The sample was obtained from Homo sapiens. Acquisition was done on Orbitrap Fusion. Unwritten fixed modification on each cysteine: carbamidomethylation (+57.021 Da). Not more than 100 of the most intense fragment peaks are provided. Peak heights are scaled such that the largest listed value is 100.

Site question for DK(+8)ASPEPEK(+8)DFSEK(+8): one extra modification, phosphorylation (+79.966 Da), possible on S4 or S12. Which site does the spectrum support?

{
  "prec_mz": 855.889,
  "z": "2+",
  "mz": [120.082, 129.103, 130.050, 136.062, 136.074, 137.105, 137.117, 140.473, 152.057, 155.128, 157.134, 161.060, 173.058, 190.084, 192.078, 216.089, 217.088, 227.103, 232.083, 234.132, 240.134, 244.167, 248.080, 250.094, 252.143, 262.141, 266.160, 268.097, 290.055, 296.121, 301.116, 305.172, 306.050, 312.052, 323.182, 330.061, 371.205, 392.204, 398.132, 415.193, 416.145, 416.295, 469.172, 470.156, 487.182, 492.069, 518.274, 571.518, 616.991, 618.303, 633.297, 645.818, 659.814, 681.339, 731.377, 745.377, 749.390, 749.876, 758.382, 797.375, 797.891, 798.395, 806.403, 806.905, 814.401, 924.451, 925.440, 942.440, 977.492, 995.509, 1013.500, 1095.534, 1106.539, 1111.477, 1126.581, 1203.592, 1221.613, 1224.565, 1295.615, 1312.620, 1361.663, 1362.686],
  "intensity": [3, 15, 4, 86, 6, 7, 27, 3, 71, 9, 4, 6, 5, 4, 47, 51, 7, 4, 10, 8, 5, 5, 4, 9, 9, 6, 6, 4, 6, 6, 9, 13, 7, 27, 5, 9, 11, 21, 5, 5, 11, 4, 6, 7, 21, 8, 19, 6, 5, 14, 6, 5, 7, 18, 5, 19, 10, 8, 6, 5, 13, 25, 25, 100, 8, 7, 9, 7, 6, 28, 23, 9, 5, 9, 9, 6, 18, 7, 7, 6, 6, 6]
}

The peptide is DK(+8)AS(ph)PEPEK(+8)DFSEK(+8); the site is S4. ion(s): y4 at 518.274, y8 at 995.509 and y10 at 1221.613 | fits: S4 | does not fit: S12.

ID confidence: 99%
Fragment assignments: y1 +K(+8) at 155.128; y3 +SE at 371.205; y4 +F at 518.274; y5 +D at 633.297; y8 +PEK(+8) at 995.509; y10 +PE at 1221.613; y13^2 +K(+8)AS(ph) at 798.395; b2 +DK(+8) at 252.143; b3 +A at 323.182; y1-H2O at 137.117; y2-H2O at 266.160; y8-H2O at 977.492; y9-H2O at 1106.539; y10-H2O at 1203.592; y11-H3PO4^2 at 645.818; y12-H3PO4 at 1361.663; y12-H3PO4^2 at 681.339; y13-H3PO4^2 at 749.390; b2-H2O at 234.132; b3-H2O at 305.172; b4-H3PO4 at 392.204; b6-H3PO4 at 618.303; b10-H3PO4 at 1095.534; prec-H3PO4^2 at 806.905; F immonium at 120.082; y12-H3PO4+i at 1362.686